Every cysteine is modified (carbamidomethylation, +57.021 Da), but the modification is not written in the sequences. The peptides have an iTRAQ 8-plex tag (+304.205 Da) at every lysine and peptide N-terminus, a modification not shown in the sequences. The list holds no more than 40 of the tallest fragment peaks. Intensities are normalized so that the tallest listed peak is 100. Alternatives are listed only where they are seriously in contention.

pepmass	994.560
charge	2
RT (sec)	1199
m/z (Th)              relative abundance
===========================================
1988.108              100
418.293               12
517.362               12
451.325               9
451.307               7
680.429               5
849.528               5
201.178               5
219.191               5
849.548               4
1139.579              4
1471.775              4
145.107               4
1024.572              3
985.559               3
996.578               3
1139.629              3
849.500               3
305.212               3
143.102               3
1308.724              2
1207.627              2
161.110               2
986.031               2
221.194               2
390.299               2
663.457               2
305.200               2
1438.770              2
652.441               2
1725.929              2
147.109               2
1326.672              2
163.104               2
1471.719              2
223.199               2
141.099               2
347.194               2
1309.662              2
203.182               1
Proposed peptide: LVYTNEN(deam)GEIVK
ID confidence: 95%
Monoisotopic mass: 1987.1087 Da
Backbone bonds with an ion: 8 of 11
Order not fixed by the main ion series: N5-E6, G8-E9, I10-V11
Marked peaks: 451.325 [y1 +K]; 663.457 [y3 +IV]; 849.528 [y5 +GE]; 1207.627 [y8 +NEN(deam)]; 1471.775 [y10 +YT]; 418.293 [b1 +L]; 517.362 [b2 +V]; 680.429 [b3 +Y]; 1024.572 [b6 +TNE]; 1139.579 [b7 +N(deam)]; 390.299 [a1]; 652.441 [a3]; 985.559 [parent-H2O++]; 986.031 [parent-NH3++]; 1988.108 [parent]; 305.212 [tag ion]

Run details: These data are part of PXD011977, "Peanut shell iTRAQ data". Organism of origin: Arachis hypogaea. The sample: run type: fraction series; material: shell; extract: high-pH reversed-phase peptide fraction; itraq channels: mixed treatment conditions. The peptides come from proteins digested with trypsin. Spectrometer: TripleTOF 5600.